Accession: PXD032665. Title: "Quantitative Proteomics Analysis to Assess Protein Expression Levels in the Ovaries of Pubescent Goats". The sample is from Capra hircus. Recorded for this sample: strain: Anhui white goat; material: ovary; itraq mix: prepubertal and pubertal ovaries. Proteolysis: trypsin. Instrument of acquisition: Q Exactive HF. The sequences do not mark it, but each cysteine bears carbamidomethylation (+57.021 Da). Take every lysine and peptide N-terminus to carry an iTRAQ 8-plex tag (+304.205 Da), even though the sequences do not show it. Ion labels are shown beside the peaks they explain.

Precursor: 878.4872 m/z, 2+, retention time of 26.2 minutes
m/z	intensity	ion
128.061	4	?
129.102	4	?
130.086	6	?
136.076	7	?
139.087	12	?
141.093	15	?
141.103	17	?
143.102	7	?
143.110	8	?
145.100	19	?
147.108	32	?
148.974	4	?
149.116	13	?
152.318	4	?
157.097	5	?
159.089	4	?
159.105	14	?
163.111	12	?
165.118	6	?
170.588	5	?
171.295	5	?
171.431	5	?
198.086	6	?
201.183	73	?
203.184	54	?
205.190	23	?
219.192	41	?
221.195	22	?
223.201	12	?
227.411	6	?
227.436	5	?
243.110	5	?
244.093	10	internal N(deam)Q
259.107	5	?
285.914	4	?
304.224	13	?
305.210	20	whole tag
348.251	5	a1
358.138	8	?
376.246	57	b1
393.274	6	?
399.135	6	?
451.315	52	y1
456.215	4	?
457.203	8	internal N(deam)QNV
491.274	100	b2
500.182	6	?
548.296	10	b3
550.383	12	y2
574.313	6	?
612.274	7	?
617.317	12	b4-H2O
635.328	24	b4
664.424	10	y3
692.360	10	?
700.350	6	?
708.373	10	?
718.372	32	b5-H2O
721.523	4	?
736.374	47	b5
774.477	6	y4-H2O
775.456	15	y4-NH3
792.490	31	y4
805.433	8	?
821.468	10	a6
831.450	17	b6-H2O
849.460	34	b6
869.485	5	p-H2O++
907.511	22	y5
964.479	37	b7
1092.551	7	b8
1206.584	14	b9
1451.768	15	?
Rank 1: ADGSTIN(deam)QNVK
Est. probability: 0.99
Formula: C60[13C]14H126N20[15N]2O26
Calculated mass: 1754.9624 Da
Mass error: -1.5 ppm
Cleavages seen: 10 of 10
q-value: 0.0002
Observed mass: 1754.960 Da
Residues whose order the peaks leave open: none